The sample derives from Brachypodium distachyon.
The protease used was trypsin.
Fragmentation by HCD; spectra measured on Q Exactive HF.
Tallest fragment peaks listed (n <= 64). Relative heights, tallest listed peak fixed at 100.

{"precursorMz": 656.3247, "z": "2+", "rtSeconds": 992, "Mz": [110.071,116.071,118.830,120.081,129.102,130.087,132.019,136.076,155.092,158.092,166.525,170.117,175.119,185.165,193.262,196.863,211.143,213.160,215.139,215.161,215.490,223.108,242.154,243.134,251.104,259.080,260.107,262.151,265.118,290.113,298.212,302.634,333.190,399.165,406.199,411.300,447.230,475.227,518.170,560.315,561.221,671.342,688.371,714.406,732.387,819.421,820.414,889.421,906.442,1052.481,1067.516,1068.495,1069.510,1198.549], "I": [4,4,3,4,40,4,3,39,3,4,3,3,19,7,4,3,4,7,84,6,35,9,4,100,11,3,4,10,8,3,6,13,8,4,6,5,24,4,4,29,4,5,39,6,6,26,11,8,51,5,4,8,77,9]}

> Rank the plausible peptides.
IEYSMQLNASR, high, 99%

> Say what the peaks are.
136.076 -> Y immonium | 158.092 -> y1-NH3+ | 175.119 -> y1+ | 215.139 -> a2+ | 223.108 -> internal YS-CO | 243.134 -> b2+ | 251.104 -> internal YS | 260.107 -> internal MQ | 262.151 -> y2+ | 333.190 -> y3+ | 406.199 -> b3+ | 447.230 -> y4+ | 475.227 -> b4-H2O+ | 560.315 -> y5+ | 671.342 -> y6-NH3+ | 688.371 -> y6+ | 819.421 -> y7+ | 889.421 -> y8-NH3+ | 906.442 -> y8+ | 1052.481 -> y9-NH3+ | 1069.510 -> y9+ | 1198.549 -> y10+